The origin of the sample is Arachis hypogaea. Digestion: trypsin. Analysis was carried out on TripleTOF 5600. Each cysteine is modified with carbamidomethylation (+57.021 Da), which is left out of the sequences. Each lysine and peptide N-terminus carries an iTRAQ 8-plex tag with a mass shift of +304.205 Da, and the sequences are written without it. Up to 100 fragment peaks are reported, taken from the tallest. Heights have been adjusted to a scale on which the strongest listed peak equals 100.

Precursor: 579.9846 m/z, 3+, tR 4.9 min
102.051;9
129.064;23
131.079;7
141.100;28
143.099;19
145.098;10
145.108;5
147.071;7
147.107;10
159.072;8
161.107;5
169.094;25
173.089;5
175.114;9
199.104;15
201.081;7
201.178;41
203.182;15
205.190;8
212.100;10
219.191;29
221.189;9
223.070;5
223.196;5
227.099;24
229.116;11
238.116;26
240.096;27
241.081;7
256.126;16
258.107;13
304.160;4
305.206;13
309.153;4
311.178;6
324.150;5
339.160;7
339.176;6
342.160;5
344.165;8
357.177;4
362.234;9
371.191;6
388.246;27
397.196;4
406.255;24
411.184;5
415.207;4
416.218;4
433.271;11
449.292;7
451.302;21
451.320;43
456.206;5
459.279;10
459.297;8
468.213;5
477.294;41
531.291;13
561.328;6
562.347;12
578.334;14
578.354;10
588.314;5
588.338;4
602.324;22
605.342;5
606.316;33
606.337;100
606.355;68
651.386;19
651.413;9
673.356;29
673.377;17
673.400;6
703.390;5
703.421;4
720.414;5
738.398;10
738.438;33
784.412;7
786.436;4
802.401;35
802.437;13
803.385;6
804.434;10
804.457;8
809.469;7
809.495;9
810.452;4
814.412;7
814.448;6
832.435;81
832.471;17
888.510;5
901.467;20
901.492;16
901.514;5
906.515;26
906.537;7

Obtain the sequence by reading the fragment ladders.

Precursor: m/z 579.9846; charge: 3+; neutral mass: 1736.932 Da.

The y ions, taken from the C-terminus, build up from water plus a proton (19.018):
y1 451.320: +432.302 = K(+304.21)
y3 651.386: +200.066 = possibly A + E
y4 738.438: +87.052 = S
y5 809.469: +71.031 = A
y6 906.515: +97.046 = P
From the final y ion to the full peptide (MH+): 831.42 = a gap that this step does not resolve

b series, reading in from the N-terminus, initial value a proton (1.007):
b1 406.255: +405.248 = T with the terminal +304.21
b2 477.294: +71.039 = A
b3 606.337: +129.043 = E
b4 703.390: +97.053 = P
b5 832.435: +129.045 = E

From these steps alone: TAEPEPAS[200.066 Da]K.

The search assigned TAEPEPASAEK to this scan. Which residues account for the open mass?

200.066 = AE (calculated 200.080)
Peptide mass: 1736.941 Da (calculated).

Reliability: 99%
Peaks accounted for:
mz,ion
606.337,b3
832.435,b5
451.320,y1
477.294,b2
738.438,y4
238.116,internal-PAS-18
906.515,y6
406.255,b1
651.386,y3
256.126,internal-PAS
562.347,y2-18
578.354,a3
459.279,b2-18
804.434,a5
809.469,y5
814.412,b5-18
888.510,y6-18
456.206,internal-PASAE
720.414,y4-18
703.390,b4
588.338,b3-18